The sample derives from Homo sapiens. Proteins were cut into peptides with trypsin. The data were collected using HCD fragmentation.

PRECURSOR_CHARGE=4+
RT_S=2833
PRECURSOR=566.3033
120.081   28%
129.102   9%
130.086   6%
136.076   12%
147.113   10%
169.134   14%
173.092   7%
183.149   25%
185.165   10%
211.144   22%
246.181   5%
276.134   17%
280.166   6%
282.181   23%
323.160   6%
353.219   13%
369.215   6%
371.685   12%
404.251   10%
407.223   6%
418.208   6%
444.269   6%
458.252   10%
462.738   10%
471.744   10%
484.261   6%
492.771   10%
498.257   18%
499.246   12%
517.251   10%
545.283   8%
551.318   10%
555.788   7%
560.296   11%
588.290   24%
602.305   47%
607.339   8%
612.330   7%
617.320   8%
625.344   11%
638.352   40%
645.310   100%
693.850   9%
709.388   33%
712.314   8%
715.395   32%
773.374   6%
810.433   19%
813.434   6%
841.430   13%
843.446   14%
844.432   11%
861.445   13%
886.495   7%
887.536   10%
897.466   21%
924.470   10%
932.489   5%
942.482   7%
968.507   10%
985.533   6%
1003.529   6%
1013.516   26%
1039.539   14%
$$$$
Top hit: RSWSAGPVTAPLAASTASFSAVK
P(correct): 0.99
Calculated mass: 2261.1804 Da
Organism: Homo sapiens
Measured neutral mass: 2261.184 Da
Peaks accounted for: 120.081 is imm F, 129.102 is y1-H2O+, 130.086 is y1-NH3+, 147.113 is y1+, 173.092 is internal TA, 183.149 is internal PL-CO, 211.144 is internal PL, 246.181 is y2+, 282.181 is internal APL, 323.160 is b6++, 353.219 is internal APLA, 369.215 is internal PVTA, 371.685 is b7++, 404.251 is y4+, 462.738 is b9-H2O++, 471.744 is b9++, 498.257 is b10-H2O++, 499.246 is b4-H2O+, 517.251 is b4+, 551.318 is y5+, 555.788 is b11++, 560.296 is a5+, 588.290 is b5+, 612.330 is b12++, 625.344 is y13++, 638.352 is y6+, 645.310 is b6+, 709.388 is y7+, 810.433 is y8+, 813.434 is a8+, 841.430 is b8+, 897.466 is y9+, 924.470 is b9-H2O+, 942.482 is b9+, 968.507 is y10+, 1013.516 is b10+, 1039.539 is y11+